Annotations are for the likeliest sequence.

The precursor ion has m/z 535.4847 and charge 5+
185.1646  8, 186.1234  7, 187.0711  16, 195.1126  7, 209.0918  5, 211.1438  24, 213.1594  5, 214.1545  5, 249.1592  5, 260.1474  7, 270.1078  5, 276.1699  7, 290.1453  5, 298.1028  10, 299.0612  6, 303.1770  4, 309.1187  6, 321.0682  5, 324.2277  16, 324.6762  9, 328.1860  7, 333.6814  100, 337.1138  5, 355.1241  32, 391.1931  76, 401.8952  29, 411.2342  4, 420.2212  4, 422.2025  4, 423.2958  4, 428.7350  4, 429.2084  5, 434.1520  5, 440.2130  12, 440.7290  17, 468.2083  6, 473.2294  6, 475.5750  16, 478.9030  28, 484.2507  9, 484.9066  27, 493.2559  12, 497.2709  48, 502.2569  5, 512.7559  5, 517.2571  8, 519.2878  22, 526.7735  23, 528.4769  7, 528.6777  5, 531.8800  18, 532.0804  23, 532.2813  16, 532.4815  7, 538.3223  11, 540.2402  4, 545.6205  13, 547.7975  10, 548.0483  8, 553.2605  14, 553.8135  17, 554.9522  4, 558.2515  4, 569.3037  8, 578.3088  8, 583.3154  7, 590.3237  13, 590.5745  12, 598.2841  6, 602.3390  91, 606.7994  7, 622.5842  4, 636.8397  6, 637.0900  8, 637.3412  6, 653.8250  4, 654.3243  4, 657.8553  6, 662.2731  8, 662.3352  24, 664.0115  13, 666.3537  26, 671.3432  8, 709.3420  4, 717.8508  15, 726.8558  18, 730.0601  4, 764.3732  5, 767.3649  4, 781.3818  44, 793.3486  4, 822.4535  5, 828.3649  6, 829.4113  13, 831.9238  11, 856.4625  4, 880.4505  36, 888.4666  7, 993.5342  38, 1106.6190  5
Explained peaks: 185.16 internal-LV-28 | 186.12 internal-GK | 187.07 b2 | 211.14 internal-PI | 213.16 internal-LV | 260.15 y4^2 | 276.17 internal-FK | 290.15 y2 | 298.10 b3-18 | 324.23 internal-PIL | 324.68 y5-18^2 | 328.19 internal-LVD | 333.68 y5^2 | 355.12 b4-18 | 391.19 y3 | 401.90 y10^3 | 423.30 internal-PILV | 429.21 internal-NKEG | 440.73 y7^2 | 468.21 b5-18 | 497.27 y8^2 | 502.26 y4-17 | 512.76 b10-18^2 | 519.29 y4 | 531.88 parent-18^5 | 532.08 parent-17^5 | 532.28 parent-17^5 M+1 | 532.48 parent-17^5 M+2 | 538.32 internal-PILVD | 553.81 y9^2 | 598.28 b12-18^2 | 602.34 y10^2 | 657.86 y11-18^2 | 662.34 b13-18^2 | 666.35 y5 | 726.86 b14-18^2 | 730.06 y19^3 | 767.36 b8-18 | 781.38 y6 | 831.92 b16-18^2 | 880.45 y7 | 888.47 b17-18^2 | 993.53 y8 | 1106.62 y9
Sequences that fit:
1) EGEGLGKNKEGNKEPILVDFKTDR	0.99
Formula: C115H189N33O40 | Monoisotopic mass: 2672.3770 Da | Share of listed intensity explained: 66% | From protein: Protein SON (SON, P18583) | Position in protein: 2320-2343 | Protein's organism: Homo sapiens | Order not fixed by the main ion series: E1-G2, E3-L5, G6-E14, D23-R24

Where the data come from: The origin of the sample is Homo sapiens. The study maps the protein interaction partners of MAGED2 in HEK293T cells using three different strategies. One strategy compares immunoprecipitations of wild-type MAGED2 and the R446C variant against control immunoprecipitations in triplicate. The digestion used trypsin. Frag. method: HCD.